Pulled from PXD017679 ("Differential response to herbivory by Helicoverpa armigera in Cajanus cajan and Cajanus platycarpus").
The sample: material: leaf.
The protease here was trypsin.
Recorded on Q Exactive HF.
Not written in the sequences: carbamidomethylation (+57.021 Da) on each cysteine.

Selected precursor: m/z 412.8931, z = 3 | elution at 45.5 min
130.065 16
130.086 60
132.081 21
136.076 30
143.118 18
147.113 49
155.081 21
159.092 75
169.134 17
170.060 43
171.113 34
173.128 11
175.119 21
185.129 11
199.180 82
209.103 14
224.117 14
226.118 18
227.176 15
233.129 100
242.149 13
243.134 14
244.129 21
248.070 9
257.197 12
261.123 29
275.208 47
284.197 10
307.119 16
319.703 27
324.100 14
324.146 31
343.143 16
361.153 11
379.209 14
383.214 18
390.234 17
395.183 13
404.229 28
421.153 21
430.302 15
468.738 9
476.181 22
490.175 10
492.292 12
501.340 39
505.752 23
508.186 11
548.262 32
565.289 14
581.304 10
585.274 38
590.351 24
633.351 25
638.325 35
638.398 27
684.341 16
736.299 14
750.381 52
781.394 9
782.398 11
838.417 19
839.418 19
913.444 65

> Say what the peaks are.
| m/z | ion |
|---|---|
| 147.11 | y1 +K |
| 275.21 | y2 +K |
| 390.23 | y3 +D |
| 590.35 | y5 +SI |
| 750.38 | y6 +C |
| 913.44 | y7 +Y |
| 505.75 | y8^2 +P |
| 227.18 | b2 +IL |
| 130.09 | y1-NH3 |
| 257.20 | y2-H2O |
| 199.18 | a2 |
| 343.14 | internal-CSI-H2O |
| 361.15 | internal-CSI |
| 421.15 | internal-PYC |
| 476.18 | internal-CSID |
| 508.19 | internal-PYCS |
| 736.30 | internal-PYCSID |
| 136.08 | immonium Y |

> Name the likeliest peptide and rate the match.
ILPYCSIDKK, high, 99%

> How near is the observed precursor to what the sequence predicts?
The deviation from the calculated m/z of 412.8934 is -0.7 ppm.

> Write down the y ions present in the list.
y1, y2, y3, y5, y6, y7 and y8.

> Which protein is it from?
PGR5-like protein 1A, chloroplastic (KK1_002704, A0A151SNV3), residues 78 to 87.